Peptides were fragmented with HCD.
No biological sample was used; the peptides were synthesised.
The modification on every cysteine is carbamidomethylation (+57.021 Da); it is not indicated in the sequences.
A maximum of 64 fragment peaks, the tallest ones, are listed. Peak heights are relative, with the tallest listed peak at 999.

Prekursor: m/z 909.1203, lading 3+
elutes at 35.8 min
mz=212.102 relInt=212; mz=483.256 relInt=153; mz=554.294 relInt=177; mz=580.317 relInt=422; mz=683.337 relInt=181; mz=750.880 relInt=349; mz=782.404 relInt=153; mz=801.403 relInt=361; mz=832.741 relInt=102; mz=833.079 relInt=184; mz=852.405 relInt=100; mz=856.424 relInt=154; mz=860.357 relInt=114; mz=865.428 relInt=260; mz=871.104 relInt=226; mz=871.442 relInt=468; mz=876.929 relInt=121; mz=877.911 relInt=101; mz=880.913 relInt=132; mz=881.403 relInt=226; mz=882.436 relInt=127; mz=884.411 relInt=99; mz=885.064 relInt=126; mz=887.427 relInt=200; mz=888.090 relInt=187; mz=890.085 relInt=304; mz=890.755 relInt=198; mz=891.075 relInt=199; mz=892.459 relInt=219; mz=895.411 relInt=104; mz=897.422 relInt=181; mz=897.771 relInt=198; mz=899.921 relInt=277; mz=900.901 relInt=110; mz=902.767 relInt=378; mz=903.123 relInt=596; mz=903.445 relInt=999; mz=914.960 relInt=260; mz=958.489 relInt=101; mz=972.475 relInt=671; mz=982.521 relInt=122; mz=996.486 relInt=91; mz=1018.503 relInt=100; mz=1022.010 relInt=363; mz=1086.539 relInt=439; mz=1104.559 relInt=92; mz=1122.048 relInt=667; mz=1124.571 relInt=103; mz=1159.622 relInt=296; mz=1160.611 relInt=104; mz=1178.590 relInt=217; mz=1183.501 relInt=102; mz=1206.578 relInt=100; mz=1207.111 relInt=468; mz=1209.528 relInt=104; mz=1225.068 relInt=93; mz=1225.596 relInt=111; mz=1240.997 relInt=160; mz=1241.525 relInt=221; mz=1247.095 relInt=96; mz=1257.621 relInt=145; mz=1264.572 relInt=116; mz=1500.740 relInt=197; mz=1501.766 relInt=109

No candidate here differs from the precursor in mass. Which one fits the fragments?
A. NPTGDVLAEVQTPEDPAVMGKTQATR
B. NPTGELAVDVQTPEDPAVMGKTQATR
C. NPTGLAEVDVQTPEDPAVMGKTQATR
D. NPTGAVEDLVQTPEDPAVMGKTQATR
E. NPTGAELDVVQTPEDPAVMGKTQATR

Answer: C (NPTGLAEVDVQTPEDPAVMGKTQATR). A count of matched b and y ions gives 16 for A, 20 for B, 24 for C, 16 for D and 18 for E.

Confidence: 98%
Fragment matches:
903.445,precursor-NH3^3
972.475,y18^2
1122.048,y21^2
903.123,precursor-H2O^3
1207.111,y23^2
871.442,y25^3 iso1
1086.539,y20^2
580.317,y11^2
1022.010,y19^2
801.403,y15^2
750.880,y14^2
1159.622,y11
865.428,y16^2
914.960,y17^2
871.104,y25^3
892.459,y8
1178.590,y22^2
212.102,b2
1500.740,y14
683.337,b7
897.422,b9
554.294,b6
856.424,y16-H2O^2
483.256,b5
782.404,b8
1257.621,y24^2
1225.596,b12
1124.571,b11
996.486,b10